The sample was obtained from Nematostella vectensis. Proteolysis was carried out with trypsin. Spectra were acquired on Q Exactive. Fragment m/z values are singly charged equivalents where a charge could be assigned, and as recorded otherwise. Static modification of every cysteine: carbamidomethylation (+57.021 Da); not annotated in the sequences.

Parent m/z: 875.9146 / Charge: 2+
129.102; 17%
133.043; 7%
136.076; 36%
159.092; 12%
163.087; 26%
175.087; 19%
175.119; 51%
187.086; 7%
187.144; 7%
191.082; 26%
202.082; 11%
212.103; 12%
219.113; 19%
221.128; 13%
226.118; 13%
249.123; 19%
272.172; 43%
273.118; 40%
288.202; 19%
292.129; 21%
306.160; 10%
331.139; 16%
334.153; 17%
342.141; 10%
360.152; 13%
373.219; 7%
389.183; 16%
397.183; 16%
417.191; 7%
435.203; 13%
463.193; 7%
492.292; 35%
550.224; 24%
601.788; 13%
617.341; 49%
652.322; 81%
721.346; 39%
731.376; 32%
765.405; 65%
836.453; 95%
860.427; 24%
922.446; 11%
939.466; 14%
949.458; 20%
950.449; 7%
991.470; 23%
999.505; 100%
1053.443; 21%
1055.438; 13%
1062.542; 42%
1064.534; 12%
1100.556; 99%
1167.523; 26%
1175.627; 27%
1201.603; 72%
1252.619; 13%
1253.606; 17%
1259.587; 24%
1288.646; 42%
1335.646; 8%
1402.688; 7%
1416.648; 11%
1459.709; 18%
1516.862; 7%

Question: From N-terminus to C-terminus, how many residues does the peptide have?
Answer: Peptide length = 15 residues.

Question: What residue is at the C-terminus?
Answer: Arginine, symbol R.

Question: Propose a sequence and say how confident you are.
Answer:
- [+43.0058]-FTGNSTTYALCGFLR	0.85
- another sequence or form	0.15

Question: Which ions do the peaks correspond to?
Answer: 999.505 y8; 1100.556 y9; 836.453 y7; 652.322 y5; 1201.603 y10; 765.405 y6; 175.119 y1; 1288.646 y11; 273.118 internal TGN; 721.346 y13-18(2+); 136.076 imm. Y; 492.292 y4; 191.082 b1; 163.087 a1; 550.224 b5; 292.129 b2; 288.202 y2; 1459.709 y13; 331.139 b3-18; 360.152 internal TGNS; 202.082 internal NS; 463.193 b4; 1402.688 y12; 133.043 imm. C(cam)

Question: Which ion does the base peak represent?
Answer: m/z 999.505 = y8; the last 8 residues (YALCGFLR), charge 1+.